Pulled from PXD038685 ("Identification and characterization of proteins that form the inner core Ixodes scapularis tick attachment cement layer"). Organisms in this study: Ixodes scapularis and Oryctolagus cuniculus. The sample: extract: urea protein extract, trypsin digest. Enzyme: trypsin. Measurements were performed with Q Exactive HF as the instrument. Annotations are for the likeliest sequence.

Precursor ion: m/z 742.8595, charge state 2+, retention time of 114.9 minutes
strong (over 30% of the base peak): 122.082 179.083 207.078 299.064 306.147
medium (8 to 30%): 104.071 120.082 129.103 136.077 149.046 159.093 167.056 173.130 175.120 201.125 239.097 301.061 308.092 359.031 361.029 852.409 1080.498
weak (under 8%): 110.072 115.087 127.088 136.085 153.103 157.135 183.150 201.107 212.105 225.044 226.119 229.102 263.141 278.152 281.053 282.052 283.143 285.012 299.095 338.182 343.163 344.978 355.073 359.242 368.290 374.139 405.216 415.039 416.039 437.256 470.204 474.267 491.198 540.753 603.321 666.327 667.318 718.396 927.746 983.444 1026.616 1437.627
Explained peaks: 175.120 y(1)+ | 338.182 y(2)+ | 437.256 y(3)+ | 666.327 y(5)+ | 852.409 y(6)+ | 983.444 y(7)+ | 1080.498 y(8)+ | 540.753 y(8)++ | 207.078 b(1)+ | 306.147 b(2)+ | 405.216 b(3)+ | 179.083 a(1)+ | 278.152 a(2)+ | 201.107 internal PM-CO | 229.102 internal PM | 263.141 internal VY | 136.077 imm(Y) | 159.093 imm(W)
Sequences that fit:
#1 [Carbamyl]-YVVPMWNDVYR	0.90
Modifications: carbamylation on the N-terminus; Mass error: +8.5 ppm; Bonds covered: 9 of 10; Species: Ixodes scapularis; Residues the ladder does not order: N7-D8